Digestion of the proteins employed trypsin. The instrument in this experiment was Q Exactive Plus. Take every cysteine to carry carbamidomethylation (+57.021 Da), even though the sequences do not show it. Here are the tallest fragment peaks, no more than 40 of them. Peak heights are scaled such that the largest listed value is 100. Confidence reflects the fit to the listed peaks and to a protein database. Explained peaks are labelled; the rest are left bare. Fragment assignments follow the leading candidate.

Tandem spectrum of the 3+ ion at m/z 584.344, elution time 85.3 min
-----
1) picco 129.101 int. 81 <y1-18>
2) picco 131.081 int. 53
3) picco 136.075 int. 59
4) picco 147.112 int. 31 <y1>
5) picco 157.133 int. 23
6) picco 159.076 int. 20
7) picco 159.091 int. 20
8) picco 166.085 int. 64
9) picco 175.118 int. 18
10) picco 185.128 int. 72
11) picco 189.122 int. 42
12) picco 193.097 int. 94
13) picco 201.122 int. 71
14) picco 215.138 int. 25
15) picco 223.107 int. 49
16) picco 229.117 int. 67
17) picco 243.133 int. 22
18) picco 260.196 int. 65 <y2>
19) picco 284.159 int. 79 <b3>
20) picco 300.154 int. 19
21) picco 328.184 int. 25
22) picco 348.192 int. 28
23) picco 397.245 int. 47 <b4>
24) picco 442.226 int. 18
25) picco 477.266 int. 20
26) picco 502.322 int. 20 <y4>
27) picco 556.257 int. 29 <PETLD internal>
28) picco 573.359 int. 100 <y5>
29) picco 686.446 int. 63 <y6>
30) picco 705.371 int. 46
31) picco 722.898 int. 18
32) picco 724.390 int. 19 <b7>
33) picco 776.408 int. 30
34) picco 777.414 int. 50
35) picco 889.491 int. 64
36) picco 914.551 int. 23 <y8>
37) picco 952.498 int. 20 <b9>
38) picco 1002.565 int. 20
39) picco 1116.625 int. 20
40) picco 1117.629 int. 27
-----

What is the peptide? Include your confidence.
{"SPVLPETLDLLALELK": "99%"}

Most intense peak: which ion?
m/z 573.359 is identified as y5, representing the last 5 residues (ALELK), charge 1+.

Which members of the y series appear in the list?
y1, y2, y4, y5, y6 and y8.

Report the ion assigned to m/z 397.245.
The peak at m/z 397.245 is the ion b4, which here means the first 4 residues (SPVL), charge 1+.